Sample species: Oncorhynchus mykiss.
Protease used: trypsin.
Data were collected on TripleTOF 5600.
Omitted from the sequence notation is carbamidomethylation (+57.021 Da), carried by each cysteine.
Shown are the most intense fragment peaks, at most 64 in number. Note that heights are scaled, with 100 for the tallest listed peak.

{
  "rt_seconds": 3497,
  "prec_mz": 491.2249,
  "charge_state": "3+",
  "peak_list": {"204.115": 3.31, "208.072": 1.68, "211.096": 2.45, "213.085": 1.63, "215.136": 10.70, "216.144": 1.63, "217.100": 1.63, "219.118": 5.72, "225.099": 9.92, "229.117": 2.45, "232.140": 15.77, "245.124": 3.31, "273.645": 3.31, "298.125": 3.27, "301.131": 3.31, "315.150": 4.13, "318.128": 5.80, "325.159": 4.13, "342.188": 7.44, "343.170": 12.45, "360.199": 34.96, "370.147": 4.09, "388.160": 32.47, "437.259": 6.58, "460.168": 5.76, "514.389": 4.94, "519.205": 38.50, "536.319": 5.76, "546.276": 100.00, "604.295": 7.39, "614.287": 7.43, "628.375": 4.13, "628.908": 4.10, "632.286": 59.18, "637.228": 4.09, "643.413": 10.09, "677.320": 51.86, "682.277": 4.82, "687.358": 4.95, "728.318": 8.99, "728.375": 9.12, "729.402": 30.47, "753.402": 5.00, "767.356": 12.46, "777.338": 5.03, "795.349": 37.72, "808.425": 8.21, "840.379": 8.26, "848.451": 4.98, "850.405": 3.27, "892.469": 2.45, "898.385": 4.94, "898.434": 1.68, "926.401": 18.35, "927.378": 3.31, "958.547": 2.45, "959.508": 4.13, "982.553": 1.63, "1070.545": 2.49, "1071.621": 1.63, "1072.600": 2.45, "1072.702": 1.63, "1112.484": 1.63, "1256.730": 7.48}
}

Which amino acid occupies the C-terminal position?
Arginine [R].

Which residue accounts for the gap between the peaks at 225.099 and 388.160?
Measured gap 163.061 versus residue mass 163.063: a match to tyrosine (Y).

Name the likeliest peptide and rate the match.
1. SHYMLYMWQGR (prob. 0.99)

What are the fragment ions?
225.099 (b2) | 232.140 (y2) | 273.645 (y4++) | 301.131 (HY internal) | 318.128 (MW internal) | 342.188 (y3-H2O) | 343.170 (y3-NH3) | 360.199 (y3) | 370.147 (b3-H2O) | 388.160 (b3) | 519.205 (b4) | 546.276 (y4) | 604.295 (a5) | 614.287 (b5-H2O) | 632.286 (b5) | 677.320 (y5) | 767.356 (a6) | 777.338 (b6-H2O) | 795.349 (b6) | 840.379 (y6) | 926.401 (b7) | 1112.484 (b8)

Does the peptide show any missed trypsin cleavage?
No missed sites.

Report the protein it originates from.
Villin-1 (A0A8C7QA15), residues 443 to 453; number of other genes with the same peptide: 9.

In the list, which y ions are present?
y2, y3, y4, y5 and y6.

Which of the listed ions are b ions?
b2, b3, b4, b5, b6, b7 and b8.